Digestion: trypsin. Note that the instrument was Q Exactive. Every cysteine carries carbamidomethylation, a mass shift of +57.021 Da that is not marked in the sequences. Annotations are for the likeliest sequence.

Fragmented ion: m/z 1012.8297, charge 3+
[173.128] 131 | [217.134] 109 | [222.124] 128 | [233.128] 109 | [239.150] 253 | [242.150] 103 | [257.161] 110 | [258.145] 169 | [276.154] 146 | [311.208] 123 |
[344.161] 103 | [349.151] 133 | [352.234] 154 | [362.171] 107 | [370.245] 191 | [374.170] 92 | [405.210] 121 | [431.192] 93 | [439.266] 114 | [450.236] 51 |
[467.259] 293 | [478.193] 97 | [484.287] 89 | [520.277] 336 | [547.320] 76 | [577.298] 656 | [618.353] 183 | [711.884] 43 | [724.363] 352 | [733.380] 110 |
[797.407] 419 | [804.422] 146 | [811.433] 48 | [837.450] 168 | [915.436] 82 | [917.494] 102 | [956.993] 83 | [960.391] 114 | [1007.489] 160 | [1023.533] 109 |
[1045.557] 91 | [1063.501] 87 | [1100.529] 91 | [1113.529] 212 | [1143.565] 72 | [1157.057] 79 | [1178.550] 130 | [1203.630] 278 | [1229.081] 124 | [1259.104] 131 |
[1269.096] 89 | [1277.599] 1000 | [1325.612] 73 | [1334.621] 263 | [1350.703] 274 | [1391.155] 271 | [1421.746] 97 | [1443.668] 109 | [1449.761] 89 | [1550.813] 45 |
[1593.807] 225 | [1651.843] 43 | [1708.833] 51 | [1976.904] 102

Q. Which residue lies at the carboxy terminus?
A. It is lysine (K).

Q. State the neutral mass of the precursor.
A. Result 3035.467 Da; calc: (m/z − 1.00728) × 3.

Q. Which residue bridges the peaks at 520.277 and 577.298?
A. That is a gap of 57.021, so it matches glycine (G) (residue mass 57.021).

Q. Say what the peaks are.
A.
- 239.150: b2-H2O+
- 242.150: int QL
- 257.161: b2+
- 258.145: y2-H2O+
- 276.154: y2+
- 352.234: b3-H2O+
- 370.245: b3+
- 374.170: int PFE
- 405.210: y3-H2O+
- 431.192: int GPFE
- 467.259: b4-NH3+
- 484.287: b4+
- 520.277: y4+
- 577.298: y5+
- 724.363: y6+
- 797.407: y13++
- 811.433: b7+
- 837.450: y7+
- 1007.489: b18++
- 1023.533: y8+
- 1100.529: b19++
- 1113.529: y19++
- 1157.057: b20++
- 1259.104: b22++
- 1325.612: y23-NH3++
- 1421.746: y11+
- 1443.668: b13+
- 1593.807: y13+
- 1708.833: y14+

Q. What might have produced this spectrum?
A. KQLNPTETGEMVDGDRLEWLFGPFEK [confident]

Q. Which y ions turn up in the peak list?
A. y2, y4, y5, y6, y7, y8, y11, y13, y14 and y19.

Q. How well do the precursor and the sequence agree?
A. The calculated value is m/z 1012.8306, and the resulting error is -0.9 ppm.

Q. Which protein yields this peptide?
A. Plasma protease C1 inhibitor (LOC106602690, A0A1S3RGH0), residues 156 to 181.